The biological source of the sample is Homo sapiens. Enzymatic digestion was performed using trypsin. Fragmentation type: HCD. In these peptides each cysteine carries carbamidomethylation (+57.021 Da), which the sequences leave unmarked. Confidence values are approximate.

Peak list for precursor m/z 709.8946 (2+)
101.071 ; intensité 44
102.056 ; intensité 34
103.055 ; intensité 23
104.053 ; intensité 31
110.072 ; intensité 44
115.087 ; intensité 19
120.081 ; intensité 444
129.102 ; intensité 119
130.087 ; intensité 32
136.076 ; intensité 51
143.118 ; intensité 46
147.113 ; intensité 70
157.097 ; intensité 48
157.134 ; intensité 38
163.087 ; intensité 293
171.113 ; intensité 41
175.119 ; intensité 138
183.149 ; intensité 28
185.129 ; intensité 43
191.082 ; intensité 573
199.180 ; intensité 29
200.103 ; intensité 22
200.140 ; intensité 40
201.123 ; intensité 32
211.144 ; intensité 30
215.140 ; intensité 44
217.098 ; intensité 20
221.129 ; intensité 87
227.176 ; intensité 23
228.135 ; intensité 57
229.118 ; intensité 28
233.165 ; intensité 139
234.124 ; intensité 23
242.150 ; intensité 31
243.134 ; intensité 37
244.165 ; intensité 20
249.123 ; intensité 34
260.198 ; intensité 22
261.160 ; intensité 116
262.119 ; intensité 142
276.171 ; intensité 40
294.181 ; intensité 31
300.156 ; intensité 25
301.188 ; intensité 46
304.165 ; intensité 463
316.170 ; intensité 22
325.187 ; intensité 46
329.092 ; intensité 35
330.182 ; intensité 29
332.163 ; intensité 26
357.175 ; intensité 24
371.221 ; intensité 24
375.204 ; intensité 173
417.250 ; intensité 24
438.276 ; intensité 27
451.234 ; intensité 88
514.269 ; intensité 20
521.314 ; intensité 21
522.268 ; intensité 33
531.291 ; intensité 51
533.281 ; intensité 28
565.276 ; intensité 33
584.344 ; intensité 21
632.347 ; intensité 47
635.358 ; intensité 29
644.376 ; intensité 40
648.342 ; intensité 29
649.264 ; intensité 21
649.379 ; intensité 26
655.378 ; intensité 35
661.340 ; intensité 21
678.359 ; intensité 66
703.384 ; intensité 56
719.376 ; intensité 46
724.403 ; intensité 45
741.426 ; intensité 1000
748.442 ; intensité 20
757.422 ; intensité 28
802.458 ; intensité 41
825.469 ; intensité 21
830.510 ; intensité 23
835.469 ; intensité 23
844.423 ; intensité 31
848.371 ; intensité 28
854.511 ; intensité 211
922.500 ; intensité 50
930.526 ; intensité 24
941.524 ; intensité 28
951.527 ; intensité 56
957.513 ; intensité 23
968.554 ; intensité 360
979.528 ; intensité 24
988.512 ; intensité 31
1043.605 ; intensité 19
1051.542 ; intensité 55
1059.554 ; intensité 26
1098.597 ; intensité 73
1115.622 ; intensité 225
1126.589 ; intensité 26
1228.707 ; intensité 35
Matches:
#1 (carb)-FLFNLPLNIER - 99%
Elemental formula: C67H103N17O17
Calculated monoisotopic mass: 1417.7718 Da
Backbone bonds with an ion: 10 of 10
Protein: Exocyst complex component 2 (EXOC2, Q96KP1)
Species: Homo sapiens
Stretches of unproven order: none
Identified fragments: 102.056 E immonium | 120.081 F immonium | 163.087 a1 | 175.119 y1 | 183.149 internal LP-CO | 191.082 b1 | 200.140 internal NL-CO | 211.144 internal LP | 215.140 internal IE-CO | 228.135 internal NL | 233.165 internal LF-CO | 234.124 internal FN-CO | 243.134 internal IE | 261.160 internal LF | 262.119 internal FN | 276.171 a2 | 304.165 b2 | 325.187 internal NLP | 357.175 internal NIE | 371.221 y6++ | 375.204 internal LFN | 417.250 y3 | 451.234 b3 | 514.269 y4-NH3 | 531.291 y4 | 565.276 b4 | 644.376 y5 | 661.340 b5-NH3 | 678.359 b5 | 724.403 y6-NH3 | 741.426 y6 | 854.511 y7 | 951.527 y8-NH3 | 968.554 y8 | 1098.597 b9-NH3 | 1115.622 b9 | 1228.707 y10